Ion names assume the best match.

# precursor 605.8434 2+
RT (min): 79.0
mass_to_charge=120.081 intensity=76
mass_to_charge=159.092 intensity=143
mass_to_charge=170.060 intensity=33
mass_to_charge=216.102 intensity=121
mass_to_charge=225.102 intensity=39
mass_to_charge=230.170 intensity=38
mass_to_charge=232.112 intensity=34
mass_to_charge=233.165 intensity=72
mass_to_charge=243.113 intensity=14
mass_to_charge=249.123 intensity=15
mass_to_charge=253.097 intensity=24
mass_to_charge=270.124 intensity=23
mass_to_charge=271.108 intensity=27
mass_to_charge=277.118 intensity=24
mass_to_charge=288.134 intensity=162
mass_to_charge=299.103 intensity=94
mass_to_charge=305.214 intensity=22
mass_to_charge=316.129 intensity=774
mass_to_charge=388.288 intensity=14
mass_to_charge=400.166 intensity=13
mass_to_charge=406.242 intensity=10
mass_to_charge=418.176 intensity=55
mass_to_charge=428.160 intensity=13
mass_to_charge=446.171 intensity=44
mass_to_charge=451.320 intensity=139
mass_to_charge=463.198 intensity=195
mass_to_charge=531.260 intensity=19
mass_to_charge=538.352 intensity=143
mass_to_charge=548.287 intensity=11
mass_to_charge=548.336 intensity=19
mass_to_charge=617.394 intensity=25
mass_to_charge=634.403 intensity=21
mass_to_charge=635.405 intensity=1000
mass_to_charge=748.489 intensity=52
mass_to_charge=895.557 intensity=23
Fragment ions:
| m/z | ion |
|---|---|
| 120.081 | imm. F |
| 159.092 | imm. W |
| 249.123 | internal EF-CO |
| 277.118 | internal EF |
| 288.134 | a2 |
| 305.214 | cleaved tag |
| 316.129 | b2 |
| 451.320 | y1 |
| 463.198 | b3 |
| 538.352 | y2 |
| 617.394 | y3-H2O |
| 635.405 | y3 |
| 748.489 | y4 |
| 895.557 | y5 |
Suggested sequence: WEFIPSK(+304.21) (prob. 0.99)
Explained intensity: 79% | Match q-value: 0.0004 | Neutral mass: 1209.672 Da | Residues whose order the peaks leave open: W1-E2

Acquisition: Taxonomy: Rattus norvegicus. Recorded for this sample: material: hippocampus; time: young adult (8 weeks old at start); tmt mix: ethanol gavage and water gavage rats; fraction: 3. Protease for the digest: trypsin. The instrument used was Q Exactive HF.